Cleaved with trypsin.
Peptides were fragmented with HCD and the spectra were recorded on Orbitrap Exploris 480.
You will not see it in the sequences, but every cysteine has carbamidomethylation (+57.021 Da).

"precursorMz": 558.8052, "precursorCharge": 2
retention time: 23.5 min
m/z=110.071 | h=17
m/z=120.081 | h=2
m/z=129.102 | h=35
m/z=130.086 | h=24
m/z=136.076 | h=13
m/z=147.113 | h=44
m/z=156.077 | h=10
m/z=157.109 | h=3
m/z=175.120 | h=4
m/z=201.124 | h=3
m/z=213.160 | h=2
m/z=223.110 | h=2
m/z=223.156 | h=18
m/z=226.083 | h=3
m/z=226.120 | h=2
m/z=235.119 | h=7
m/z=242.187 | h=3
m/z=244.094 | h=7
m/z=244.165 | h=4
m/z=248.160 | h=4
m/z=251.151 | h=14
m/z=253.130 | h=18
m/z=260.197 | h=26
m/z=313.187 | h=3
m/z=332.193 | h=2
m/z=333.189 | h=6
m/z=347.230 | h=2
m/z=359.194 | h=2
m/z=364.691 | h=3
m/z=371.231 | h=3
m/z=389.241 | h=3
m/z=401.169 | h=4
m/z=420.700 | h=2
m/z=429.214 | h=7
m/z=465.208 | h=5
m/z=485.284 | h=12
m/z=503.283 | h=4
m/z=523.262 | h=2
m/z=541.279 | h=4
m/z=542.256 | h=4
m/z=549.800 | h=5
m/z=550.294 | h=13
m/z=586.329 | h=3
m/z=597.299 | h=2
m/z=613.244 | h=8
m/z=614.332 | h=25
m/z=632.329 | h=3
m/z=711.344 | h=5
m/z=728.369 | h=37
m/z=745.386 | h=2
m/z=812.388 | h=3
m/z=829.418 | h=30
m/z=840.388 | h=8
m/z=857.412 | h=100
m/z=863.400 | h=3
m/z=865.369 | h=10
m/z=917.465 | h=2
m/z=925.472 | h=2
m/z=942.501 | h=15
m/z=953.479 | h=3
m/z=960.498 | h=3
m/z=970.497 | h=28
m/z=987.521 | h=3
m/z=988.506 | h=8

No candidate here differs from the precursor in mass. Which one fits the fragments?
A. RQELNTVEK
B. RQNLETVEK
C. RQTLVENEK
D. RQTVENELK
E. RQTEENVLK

Choice D, RQTVENELK. Per candidate, the matched b and y ions number 3 for A, 3 for B, 3 for C, 13 for D and 6 for E.

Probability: 0.99
Fragment ions: [(129.102, "y1-H2O+"), (130.086, "y1-NH3+"), (147.113, "y1+"), (201.124, "internal TV"), (226.083, "internal EN-H2O"), (242.187, "y2-H2O+"), (244.094, "internal EN"), (260.197, "y2+"), (364.691, "b6++"), (371.231, "y3-H2O+"), (389.241, "y3+"), (420.700, "b7-NH3++"), (429.214, "b7++"), (485.284, "b4+"), (503.283, "y4+"), (549.800, "parent-H2O++"), (550.294, "parent-NH3++"), (586.329, "a5+"), (597.299, "b5-NH3+"), (614.332, "b5+"), (632.329, "y5+"), (711.344, "b6-NH3+"), (728.369, "b6+"), (829.418, "a7+"), (840.388, "b7-NH3+"), (857.412, "b7+"), (942.501, "a8+"), (953.479, "b8-NH3+"), (960.498, "y8+"), (970.497, "b8+")]